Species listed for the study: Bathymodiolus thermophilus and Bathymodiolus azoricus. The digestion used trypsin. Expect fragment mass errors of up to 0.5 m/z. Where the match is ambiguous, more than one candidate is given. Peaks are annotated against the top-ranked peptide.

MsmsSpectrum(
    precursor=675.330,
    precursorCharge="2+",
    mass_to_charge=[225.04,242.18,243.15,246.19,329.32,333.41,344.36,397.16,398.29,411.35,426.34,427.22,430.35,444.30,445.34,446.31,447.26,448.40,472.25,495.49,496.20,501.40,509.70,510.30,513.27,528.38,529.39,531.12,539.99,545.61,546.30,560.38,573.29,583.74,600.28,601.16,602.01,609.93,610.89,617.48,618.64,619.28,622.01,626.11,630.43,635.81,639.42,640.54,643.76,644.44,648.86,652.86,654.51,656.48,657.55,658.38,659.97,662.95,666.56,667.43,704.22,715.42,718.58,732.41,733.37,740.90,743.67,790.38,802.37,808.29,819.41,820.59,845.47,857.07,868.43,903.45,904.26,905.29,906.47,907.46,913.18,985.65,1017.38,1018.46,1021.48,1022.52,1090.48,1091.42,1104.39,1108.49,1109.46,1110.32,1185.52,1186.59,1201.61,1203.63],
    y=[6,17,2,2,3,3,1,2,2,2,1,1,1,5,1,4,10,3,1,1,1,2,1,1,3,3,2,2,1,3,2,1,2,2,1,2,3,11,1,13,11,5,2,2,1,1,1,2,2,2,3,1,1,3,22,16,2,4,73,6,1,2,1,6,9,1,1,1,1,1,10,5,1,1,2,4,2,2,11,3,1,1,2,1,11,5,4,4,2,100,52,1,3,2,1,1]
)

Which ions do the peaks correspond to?
y3 = 333.41, y4 = 447.26, y6 = 617.48, y7 = 732.41, y8 = 819.41, y9 = 906.47, y10 = 1021.48, y11 = 1108.49, b2 = 242.18, b3 = 329.32, b4 = 444.30, b5 = 531.12, b7 = 733.37, b9 = 903.45, b10 = 1017.38, y11-H2O = 1090.48, y12-H2O(2+) = 609.93, b2-NH3 = 225.04, b5-H2O = 513.27, b12-H2O = 1185.52, prec-H2O(2+) = 666.56, b4 M+1 = 445.34, y4 M+1 = 448.40, y8 M+1 = 820.59, b9 M+1 = 904.26, y9 M+1 = 907.46, b10 M+1 = 1018.46, y10 M+1 = 1022.52, y11 M+1 = 1109.46

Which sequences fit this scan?
IQSDSSDGINSVK (99%)

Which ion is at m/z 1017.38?
m/z 1017.38 is due to b10, that is, the first 10 residues (IQSDSSDGIN), charge 1+.

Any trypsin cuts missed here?
No, none.